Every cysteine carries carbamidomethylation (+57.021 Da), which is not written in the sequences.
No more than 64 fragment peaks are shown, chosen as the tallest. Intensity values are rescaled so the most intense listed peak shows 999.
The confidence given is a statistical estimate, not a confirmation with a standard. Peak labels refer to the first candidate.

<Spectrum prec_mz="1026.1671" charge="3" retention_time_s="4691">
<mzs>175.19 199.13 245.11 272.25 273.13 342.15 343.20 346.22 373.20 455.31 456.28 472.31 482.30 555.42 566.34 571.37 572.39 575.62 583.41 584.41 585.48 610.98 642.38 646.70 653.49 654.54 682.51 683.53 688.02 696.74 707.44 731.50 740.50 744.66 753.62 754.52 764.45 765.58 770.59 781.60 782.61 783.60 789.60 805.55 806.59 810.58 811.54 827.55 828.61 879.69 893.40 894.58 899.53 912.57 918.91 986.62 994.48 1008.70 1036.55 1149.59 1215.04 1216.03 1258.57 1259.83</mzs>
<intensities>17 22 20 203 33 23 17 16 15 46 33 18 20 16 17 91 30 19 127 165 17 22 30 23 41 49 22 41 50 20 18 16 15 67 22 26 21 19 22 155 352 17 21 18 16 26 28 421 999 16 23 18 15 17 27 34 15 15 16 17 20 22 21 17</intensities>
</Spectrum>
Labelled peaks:
272.25,y(2)
571.37,y(5)
642.38,y(6)
770.59,y(7)
986.62,y(9)
1258.57,y(12)
893.40,y(17)++
764.45,b(9)
688.02,b(17)-H2O++
744.66,b(18)-H2O++
572.39,y(5) iso1
First choice: LAAPEPGAGGDAAAAATLALESNASEQAPSDPR, probability 0.90
Mass error: +1.6 ppm
Intensity explained: 15%
Backbone bonds with an ion: 8 of 32
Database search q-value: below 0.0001
Taxon: Toxoplasma gondii
Measured neutral mass: 3075.479 Da
Order taken from the database: L1-G9, G10-A16, T17-E21, S22-A24, S25-E26, P29-D31, P32-R33

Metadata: Origin (species): Toxoplasma gondii. The digesting enzyme was trypsin. MS instrument: Orbitrap Eclipse. Fragment masses are of low resolution, good to about 0.5 m/z.